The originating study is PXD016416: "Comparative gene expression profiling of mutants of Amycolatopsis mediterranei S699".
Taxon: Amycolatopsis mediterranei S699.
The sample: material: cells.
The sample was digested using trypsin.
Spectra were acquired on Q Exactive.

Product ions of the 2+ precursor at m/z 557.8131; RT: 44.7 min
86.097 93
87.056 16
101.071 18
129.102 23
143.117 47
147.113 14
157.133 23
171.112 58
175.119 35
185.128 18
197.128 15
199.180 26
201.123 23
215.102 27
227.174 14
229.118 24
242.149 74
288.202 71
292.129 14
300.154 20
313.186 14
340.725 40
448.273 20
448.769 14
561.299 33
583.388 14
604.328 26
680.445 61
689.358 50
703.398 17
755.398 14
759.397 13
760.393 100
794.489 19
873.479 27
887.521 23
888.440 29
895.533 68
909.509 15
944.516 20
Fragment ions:
  175.119 y1 +R
  288.202 y2 +I
  561.299 y5 +SAD
  689.358 y6 +Q
  760.393 y7 +A
  873.479 y8 +L
  944.516 y9 +A
  171.112 b2 +GL
  242.149 b3 +A
  143.117 a2
  157.133 int. LA-CO
  185.128 int. LA
  201.123 int. DI-CO
  229.118 int. DI
  300.154 int. ADI
  313.186 int. LAQ
  86.097 imm(L/I)
  101.071 imm(Q)
Best match: GLALAQSADIR [firm, 99%]
Modifications: none
Elemental formula: C47H83N15O16
Monoisotopic mass: 1113.6142 Da
Precursor error: -2.3 ppm
Cleavages seen: 7 of 10
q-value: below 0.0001
Protein: Flavoprotein disulfide reductase (RAM_04690, A0A9R0NRT4)
Protein positions: 88-98
Observed mass: 1113.612 Da